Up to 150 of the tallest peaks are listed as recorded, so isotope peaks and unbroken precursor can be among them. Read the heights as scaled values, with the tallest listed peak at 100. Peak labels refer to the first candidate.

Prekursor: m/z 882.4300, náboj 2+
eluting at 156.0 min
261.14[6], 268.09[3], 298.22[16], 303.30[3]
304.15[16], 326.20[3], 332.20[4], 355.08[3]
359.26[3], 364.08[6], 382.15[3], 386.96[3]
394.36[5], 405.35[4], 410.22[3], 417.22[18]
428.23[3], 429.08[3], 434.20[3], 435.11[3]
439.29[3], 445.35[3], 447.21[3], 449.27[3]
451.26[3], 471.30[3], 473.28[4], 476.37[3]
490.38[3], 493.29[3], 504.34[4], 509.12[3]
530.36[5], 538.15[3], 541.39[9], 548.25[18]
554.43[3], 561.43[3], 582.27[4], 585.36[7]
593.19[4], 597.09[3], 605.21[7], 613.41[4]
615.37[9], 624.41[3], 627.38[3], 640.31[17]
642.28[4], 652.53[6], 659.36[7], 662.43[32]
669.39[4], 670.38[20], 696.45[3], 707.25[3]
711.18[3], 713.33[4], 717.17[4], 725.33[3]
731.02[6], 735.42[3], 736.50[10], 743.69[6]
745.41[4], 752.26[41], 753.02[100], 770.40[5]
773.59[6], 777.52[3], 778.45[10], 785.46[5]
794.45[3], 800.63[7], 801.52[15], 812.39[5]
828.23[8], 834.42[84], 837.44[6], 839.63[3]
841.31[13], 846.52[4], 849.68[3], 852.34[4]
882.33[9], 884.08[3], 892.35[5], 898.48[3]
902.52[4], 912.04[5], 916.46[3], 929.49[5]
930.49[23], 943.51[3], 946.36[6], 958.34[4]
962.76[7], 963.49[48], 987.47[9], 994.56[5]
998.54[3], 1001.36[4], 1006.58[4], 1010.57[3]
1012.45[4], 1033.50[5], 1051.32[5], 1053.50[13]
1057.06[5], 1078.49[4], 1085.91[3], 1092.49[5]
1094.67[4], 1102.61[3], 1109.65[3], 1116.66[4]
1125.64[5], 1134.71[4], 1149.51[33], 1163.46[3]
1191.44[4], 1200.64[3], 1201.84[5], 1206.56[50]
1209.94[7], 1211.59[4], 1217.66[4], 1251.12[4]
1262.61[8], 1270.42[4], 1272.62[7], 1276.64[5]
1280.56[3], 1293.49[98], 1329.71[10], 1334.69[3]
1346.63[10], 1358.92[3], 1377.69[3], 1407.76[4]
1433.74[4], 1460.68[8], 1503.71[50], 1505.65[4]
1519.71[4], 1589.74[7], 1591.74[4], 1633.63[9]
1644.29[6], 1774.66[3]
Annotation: 304.15 = y2 | 417.22 = y3 | 548.25 = y4 | 662.43 = y5 | 834.42 = y7 | 963.49 = y8 | 1149.51 = y9 | 1206.56 = y10 | 1293.49 = y11 | 1503.71 = y13 | 752.26 = y13²⁺ | 261.14 = b2 | 471.30 = b4 | 615.37 = b6 | 801.52 = b7 | 930.49 = b8 | 987.47 = b9 | 1102.61 = b10 | 1460.68 = b13 | 1589.74 = b14 | 946.36 = y8-NH3 | 1329.71 = b12-H2O | 902.52 = a8
Top candidate: FIPISGWQ[Deamidated]GDNMIER
Match probability: 0.99
PTMs: deamidation on Q8 | Formula: C79H118N20O24S | Mass error: +6.0 ppm | Explained intensity: 46% | Cleavages seen: 12 of 14 | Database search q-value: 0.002 | Precursor neutral mass: 1762.845 Da | Residues the ladder does not order: F1-I2, P3-I4

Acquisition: Biological source: Leishmania donovani. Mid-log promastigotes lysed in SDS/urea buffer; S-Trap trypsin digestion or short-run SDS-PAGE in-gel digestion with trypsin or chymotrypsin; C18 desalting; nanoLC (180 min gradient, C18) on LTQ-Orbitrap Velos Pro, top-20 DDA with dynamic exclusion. Conditions of this sample: strain: HU3; material: promastigote cells; time: mid-logarithmic growth phase; medium: RPMI with 10% fetal bovine serum and hemin. The proteins were cleaved with trypsin. For these measurements the instrument was LTQ Orbitrap Velos. Low-resolution MS/MS; allow 0.5 m/z on fragment masses.